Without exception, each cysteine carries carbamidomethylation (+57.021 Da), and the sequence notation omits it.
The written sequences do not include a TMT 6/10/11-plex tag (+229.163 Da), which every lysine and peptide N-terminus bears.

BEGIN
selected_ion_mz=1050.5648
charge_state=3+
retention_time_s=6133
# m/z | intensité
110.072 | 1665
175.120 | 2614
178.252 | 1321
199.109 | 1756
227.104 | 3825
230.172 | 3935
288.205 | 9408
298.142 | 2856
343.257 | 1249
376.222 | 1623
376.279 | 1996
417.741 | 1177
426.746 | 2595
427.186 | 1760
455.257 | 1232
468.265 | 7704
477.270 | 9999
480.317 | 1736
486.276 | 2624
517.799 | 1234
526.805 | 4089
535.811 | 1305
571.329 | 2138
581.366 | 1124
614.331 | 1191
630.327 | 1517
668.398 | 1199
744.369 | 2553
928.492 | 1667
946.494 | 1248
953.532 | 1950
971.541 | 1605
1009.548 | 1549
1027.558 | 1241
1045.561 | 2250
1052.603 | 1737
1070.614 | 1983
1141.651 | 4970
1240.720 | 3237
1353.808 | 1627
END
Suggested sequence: IHTSTTTVAVLPEAEEVDVAINP[Oxidation]NDLR
Confidence: 0.70
Runners-up: none in contention
Measured neutral mass: 3148.673 Da
Peak labels: 110.072 -> imm. H | 175.120 -> y1+ | 199.109 -> int PE-CO | 227.104 -> int PE | 230.172 -> whole tag | 288.205 -> y2+ | 298.142 -> int PEA | 343.257 -> b1+ | 376.222 -> b5-H2O++ | 426.746 -> b6-H2O++ | 427.186 -> int PEAE | 477.270 -> b7-H2O++ | 480.317 -> b2+ | 486.276 -> b7++ | 526.805 -> b8-H2O++ | 535.811 -> b8++ | 571.329 -> b9++ | 581.366 -> b3+ | 630.327 -> y5+ | 668.398 -> b4+ | 744.369 -> y6+ | 928.492 -> y8+ | 953.532 -> b7-H2O+ | 971.541 -> b7+ | 1009.548 -> y9-H2O+ | 1027.558 -> y9+ | 1052.603 -> b8-H2O+ | 1070.614 -> b8+ | 1141.651 -> b9+ | 1240.720 -> b10+ | 1353.808 -> b11+

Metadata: The sample comes from Desulfitobacterium hafniense DCB-2. Conditions of this sample: strain: DCB-2; material: cells; extract: OFF-Gel peptide fraction; fraction: 01. Proteins were proteolysed with trypsin. Fragmentation by HCD; spectra measured on Orbitrap Fusion Lumos.